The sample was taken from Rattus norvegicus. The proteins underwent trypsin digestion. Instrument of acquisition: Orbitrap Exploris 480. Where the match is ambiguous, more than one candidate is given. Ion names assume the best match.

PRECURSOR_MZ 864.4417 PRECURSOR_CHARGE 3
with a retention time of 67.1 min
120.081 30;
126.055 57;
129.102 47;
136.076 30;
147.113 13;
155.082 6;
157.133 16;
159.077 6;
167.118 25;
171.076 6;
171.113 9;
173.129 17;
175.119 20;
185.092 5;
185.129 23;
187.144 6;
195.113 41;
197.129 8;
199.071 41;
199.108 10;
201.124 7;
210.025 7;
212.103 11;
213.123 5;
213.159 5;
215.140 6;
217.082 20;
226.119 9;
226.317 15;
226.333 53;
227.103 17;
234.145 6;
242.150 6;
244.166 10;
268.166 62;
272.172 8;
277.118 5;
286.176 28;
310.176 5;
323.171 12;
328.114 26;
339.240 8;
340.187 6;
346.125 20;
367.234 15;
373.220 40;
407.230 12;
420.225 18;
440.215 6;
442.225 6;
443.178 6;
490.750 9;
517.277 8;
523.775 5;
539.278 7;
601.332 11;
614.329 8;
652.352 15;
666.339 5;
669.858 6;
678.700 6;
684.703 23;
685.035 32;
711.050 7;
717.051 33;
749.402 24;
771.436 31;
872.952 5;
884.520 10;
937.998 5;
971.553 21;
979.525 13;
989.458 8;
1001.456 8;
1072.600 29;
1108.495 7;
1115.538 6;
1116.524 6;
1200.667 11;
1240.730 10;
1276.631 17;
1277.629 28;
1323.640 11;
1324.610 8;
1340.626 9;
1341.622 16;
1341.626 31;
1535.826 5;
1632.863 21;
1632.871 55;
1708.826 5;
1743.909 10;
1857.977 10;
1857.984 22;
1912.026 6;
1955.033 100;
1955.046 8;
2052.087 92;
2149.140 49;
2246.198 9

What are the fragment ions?
y1 +R	175.119
y2 +P	272.172
y3 +T	373.220
y5 +LD	601.332
y7 +GL	771.436
y8 +I	884.520
y9 +S	971.553
y10 +T	1072.600
y11 +Q	1200.667
y14 +PTH	1535.826
y15 +P	1632.871
y17 +PQ	1857.984
y18 +P	1955.033
y19 +P	2052.087
y20 +P	2149.140
y21 +P	2246.198
y21^3	749.402
b2 +[Acetyl]-SS	217.082
b3 +E	346.125
b4 +P	443.178
y16-NH3	1743.909
b2-H2O	199.071
b3-H2O	328.114
int PPQ	323.171
int PPPQ	420.225
int PPPPQ	517.277
int PPPPPQ	614.329

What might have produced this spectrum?
[Acetyl]-SSEPPPPPQPPTHQTSIGLLDTPR (firm, 99%)